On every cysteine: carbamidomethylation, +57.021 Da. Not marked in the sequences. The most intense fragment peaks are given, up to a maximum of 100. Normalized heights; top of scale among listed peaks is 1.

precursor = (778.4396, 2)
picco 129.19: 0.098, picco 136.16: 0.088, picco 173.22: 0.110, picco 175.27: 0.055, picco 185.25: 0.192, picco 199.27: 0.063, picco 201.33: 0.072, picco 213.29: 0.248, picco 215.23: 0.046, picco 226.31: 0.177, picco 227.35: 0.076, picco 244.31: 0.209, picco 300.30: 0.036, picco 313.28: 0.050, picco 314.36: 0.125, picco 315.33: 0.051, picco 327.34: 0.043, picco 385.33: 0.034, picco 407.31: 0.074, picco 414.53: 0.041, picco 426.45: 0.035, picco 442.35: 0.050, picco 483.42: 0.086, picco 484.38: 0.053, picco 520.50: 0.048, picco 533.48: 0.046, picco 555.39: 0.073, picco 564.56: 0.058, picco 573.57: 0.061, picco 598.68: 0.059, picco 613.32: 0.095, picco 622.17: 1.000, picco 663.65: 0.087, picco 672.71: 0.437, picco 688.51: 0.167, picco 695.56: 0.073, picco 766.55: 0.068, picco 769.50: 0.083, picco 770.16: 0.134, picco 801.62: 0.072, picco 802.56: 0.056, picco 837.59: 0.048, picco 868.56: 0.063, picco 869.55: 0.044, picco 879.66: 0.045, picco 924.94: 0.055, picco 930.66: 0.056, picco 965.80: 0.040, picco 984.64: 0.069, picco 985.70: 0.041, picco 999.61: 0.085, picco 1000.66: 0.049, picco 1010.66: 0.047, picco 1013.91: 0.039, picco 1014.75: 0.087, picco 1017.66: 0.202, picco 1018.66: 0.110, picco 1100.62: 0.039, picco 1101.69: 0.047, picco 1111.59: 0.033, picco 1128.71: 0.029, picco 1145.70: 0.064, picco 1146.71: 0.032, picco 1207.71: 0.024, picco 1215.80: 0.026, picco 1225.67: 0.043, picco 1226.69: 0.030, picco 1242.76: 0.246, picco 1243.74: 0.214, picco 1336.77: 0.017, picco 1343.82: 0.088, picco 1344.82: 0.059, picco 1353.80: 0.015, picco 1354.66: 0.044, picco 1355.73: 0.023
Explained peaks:
y(2) 244.31
y(3) 407.31
y(4) 520.50
y(6) 688.51
y(7) 801.62
y(8) 930.66
y(9) 1017.66
y(10) 1145.70
y(11) 1242.76
y(11)^2 622.17
y(12) 1343.82
y(12)^2 672.71
b(2) 213.29
b(3) 314.36
b(8) 868.56
y(1)-H2O 129.19
y(2)-H2O 226.31
y(9)-H2O 999.61
y(10)-NH3 1128.71
y(11)-NH3 1225.67
y(12)-H2O^2 663.65
a(2) 185.25
parent-H2O^2 769.50
Y immonium 136.16
b(8)+i 869.55
y(10)+i 1146.71
y(11)-NH3+i 1226.69
y(11)+i 1243.74
y(12)+i 1344.82
Possible sequences:
  VITPQSEIPALYPK	0.99
Molecular formula: C73H118N16O21
Share of listed intensity explained: 63%
Observed mass: 1554.865 Da
Stretches of unproven order: V1-I2, P9-A10, P13-K14

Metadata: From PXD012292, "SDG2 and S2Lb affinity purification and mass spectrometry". Sample source (organism): Arabidopsis thaliana. The sample: material: seedlings; time: 10 days old. The digesting enzyme was trypsin. Acquisition was done on Orbitrap Fusion. Fragments were measured at unit resolution, so match them within 0.5 m/z.